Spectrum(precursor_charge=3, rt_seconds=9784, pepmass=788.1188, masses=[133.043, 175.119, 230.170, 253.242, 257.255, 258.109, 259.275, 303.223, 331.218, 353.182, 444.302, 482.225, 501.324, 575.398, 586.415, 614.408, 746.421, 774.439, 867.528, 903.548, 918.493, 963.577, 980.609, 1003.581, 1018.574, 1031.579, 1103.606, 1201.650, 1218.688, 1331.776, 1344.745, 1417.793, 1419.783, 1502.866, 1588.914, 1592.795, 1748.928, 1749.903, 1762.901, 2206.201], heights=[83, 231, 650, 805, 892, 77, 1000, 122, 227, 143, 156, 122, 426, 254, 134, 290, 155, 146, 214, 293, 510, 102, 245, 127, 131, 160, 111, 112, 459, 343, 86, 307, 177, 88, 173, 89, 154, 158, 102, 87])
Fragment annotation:
175.119 y_1 +R
903.548 y_5
1018.574 y_6 +D
1218.688 y_8 +SL
1331.776 y_9 +L
1588.914 y_12 +SGL
1748.928 y_13 +C[Carbamidomethyl]
331.218 b_1 +[TMT6plex]-T
444.302 b_2 +L
501.324 b_3 +G
614.408 b_4 +I
774.439 b_5 +C[Carbamidomethyl]
918.493 b_7 +SG
1031.579 b_8 +L
303.223 a_1
586.415 a_4
1003.581 a_8
133.043 imm C(cam)
230.170 cleaved tag
Interpretation: [TMT6plex]-TLGIC[Carbamidomethyl]SGLLSLDK[TMT6plex]EELR - 0.99
Molecular formula: C97[13C]8H182N24[15N]2O32S
Mass error: +0.1 ppm
Backbone bonds with an ion: 11 of 16
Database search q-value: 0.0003
Protein match: Myosin VI (MGAL_10B023042, A0A8B6H0Z6)
Protein positions: 373-389
Precursor neutral mass: 2361.335 Da

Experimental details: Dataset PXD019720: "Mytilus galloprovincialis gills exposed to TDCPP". Organism(s): Mytilus galloprovincialis. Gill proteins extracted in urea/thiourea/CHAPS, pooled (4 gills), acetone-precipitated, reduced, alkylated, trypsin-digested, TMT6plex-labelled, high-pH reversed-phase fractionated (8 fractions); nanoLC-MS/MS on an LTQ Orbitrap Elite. Sample details: run type: fraction series; material: gills; mixed conditions: control, solvent control (acetone) and TDCPP 10 µg/L at 7 and 28 days; extract: high pH reversed-phase peptide fraction; fraction: fraction 6. Protein cleavage by trypsin. The instrument used was LTQ Orbitrap Elite.